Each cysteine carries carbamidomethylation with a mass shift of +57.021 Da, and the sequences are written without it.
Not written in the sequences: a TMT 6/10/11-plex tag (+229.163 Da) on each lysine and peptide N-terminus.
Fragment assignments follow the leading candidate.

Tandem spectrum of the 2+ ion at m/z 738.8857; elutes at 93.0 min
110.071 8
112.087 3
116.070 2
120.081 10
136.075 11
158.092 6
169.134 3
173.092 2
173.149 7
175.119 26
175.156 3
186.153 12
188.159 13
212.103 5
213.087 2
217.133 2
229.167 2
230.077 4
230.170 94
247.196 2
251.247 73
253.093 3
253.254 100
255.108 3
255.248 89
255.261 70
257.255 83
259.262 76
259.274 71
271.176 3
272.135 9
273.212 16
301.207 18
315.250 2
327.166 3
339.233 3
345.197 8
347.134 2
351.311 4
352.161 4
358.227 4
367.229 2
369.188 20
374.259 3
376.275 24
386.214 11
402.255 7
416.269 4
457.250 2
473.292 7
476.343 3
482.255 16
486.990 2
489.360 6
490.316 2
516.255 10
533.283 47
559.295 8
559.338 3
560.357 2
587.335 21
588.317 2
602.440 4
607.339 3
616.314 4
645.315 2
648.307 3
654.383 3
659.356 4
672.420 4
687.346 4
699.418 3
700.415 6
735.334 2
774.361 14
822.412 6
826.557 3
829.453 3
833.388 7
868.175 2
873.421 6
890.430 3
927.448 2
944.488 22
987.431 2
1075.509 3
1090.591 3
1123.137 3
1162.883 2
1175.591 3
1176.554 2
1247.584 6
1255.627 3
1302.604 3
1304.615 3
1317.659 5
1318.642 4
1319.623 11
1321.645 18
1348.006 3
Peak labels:
mz,ion
175.119,y1 +R
386.214,y3 +PN
533.283,y4 +F
648.307,y5 +D
890.430,y7 +IE
1075.509,y9 +AN
1176.554,y10 +T
301.207,b1 +A
402.255,b2 +T
473.292,b3 +A
587.335,b4 +N
700.415,b5 +I
829.453,b6 +E
944.488,b7 +D
158.092,y1-NH3
272.135,y2-NH3
369.188,y3-NH3
516.255,y4-NH3
873.421,y7-NH3
927.448,b7-NH3
273.212,a1
374.259,a2
559.338,a4
672.420,a5
112.087,R-NH3 immonium
120.081,F immonium
230.170,whole tag
Top hit: ATANIEDFPNR - firm
Explained intensity: 29%
Bond coverage: 9 of 10
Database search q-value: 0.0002
Protein: Vitellogenin domain-containing protein (MGAL_10B068583, A0A8B6DJL7)
Species: Mytilus galloprovincialis

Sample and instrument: Sample from Mytilus galloprovincialis. Digested with trypsin. Data were collected on LTQ Orbitrap Elite.